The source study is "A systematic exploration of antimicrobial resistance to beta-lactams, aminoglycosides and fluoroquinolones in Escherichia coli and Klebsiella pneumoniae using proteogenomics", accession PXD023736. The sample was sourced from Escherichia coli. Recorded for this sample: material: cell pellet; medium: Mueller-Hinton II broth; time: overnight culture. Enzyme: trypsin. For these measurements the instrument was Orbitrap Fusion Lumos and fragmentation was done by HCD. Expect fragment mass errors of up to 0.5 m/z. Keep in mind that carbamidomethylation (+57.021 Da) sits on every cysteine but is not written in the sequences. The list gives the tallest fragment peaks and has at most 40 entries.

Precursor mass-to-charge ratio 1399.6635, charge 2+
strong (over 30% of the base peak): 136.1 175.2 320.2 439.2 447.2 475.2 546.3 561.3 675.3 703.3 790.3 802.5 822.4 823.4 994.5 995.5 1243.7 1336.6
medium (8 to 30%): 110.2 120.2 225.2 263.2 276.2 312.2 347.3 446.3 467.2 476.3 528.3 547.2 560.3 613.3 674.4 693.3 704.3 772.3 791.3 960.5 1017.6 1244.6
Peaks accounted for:
120.2 imm(F)
136.1 imm(Y)
175.2 y1
276.2 y2
312.2 b3
347.3 y3
447.2 a4
475.2 b4
476.3 b4 13C
528.3 b5-H2O
546.3 b5
547.2 b5 13C
561.3 y5
674.4 y6
675.3 b6-H2O
693.3 b6
802.5 y8
960.5 b9-H2O
1017.6 y10
1243.7 y12
1244.6 y12 13C
Match: [Gln->pyro-Glu]-QTVYAFLGDGEM[Oxidation]DEPESKGAITIATR
Estimated confidence: 90%
PTMs: cyclisation to pyroglutamate on the N-terminus and oxidation on M12
Molecular formula: C121H188N30O44S
Calculated monoisotopic mass: 2797.3116 Da
Matched intensity: 52%
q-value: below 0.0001
Protein's organism: Escherichia coli
Precursor neutral mass: 2797.312 Da